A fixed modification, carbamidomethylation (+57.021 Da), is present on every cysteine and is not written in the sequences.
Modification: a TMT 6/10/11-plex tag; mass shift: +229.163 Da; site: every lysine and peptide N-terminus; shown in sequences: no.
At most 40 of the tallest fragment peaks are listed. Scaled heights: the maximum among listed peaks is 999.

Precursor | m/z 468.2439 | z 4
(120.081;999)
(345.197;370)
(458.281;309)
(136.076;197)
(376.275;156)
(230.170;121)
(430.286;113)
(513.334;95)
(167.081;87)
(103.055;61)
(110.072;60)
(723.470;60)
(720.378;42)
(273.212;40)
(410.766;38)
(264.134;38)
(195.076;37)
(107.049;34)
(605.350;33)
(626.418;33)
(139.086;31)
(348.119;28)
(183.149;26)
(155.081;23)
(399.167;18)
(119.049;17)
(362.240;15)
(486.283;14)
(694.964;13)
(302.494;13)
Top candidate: DLFDYS[Phospho]PPLHK
Chance of being right: 90%
Runners-up: DLFDY[Phospho]SPPLHK - 5%
Modified residues: phosphorylation on S6; Calculated monoisotopic mass: 1868.9479 Da; Precursor error: -0.8 ppm; Bonds covered: 9 of 10; Protein's organism: Homo sapiens; Order taken from the database: Y5-S6
Fragment ions under the best match:
m/z 110.072: immonium H
m/z 120.081: immonium F
m/z 136.076: immonium Y
m/z 230.170: cleaved tag
m/z 345.197: b1+
m/z 362.240: y4++
m/z 376.275: y1+
m/z 410.766: y5++
m/z 430.286: a2+
m/z 458.281: b2+
m/z 513.334: y2+
m/z 605.350: b3+
m/z 626.418: y3+
m/z 720.378: b4+
m/z 723.470: y4+

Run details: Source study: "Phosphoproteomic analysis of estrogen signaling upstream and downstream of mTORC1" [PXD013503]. Biological source: Homo sapiens. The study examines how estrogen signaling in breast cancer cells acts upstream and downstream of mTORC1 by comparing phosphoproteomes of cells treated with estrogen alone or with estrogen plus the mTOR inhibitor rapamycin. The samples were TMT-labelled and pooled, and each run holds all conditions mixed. The sample: strain: MCF-7; material: cells; mixed conditions: estrogen; estrogen plus rapamycin. MS used: Q Exactive.